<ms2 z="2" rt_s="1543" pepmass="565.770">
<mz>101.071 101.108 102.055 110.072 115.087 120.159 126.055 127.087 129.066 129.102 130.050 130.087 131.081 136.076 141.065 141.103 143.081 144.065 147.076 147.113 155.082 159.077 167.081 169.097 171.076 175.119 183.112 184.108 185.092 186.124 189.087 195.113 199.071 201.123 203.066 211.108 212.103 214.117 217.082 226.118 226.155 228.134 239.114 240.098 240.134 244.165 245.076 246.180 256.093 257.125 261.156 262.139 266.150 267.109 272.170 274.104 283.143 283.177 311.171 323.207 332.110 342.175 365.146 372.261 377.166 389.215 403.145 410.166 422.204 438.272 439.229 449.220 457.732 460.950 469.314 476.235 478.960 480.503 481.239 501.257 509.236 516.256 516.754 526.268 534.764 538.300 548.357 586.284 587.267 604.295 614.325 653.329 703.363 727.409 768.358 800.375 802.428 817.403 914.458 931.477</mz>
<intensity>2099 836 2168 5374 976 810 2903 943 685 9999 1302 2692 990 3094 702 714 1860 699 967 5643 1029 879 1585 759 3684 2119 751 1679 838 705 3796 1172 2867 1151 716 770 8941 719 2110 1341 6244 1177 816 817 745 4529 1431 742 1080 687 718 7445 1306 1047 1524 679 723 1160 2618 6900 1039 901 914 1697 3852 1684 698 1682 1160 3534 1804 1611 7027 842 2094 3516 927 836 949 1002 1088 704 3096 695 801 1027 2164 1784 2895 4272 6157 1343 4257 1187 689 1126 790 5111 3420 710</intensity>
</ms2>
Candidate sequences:
1. ESPNVQVDDK - almost certain, 99%
Mods: none
Monoisotopic mass: 1129.5251 Da
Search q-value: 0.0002
Order not shown by the fragments: E1-S2
Assignments:
101.071 → imm Q
101.108 → imm K
102.055 → a1
129.102 → y1-H2O
130.087 → y1-NH3
147.113 → y1
189.087 → a2
199.071 → b2-H2O
217.082 → b2
262.139 → y2
311.171 → int PNV
342.175 → int NVQ
377.166 → y3
410.166 → b4-H2O
439.229 → int PNVQ
449.220 → y8-NH3++
457.732 → y8++
476.235 → y4
509.236 → b5-H2O
538.300 → int PNVQV
586.284 → y5-H2O
587.267 → y5-NH3
604.295 → y5
653.329 → int PNVQVD
703.363 → y6
800.375 → y7-NH3
817.403 → y7
914.458 → y8

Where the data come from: This sample is of Drosophila melanogaster origin. Proteins were proteolysed with trypsin. Acquisition: HCD on Q Exactive.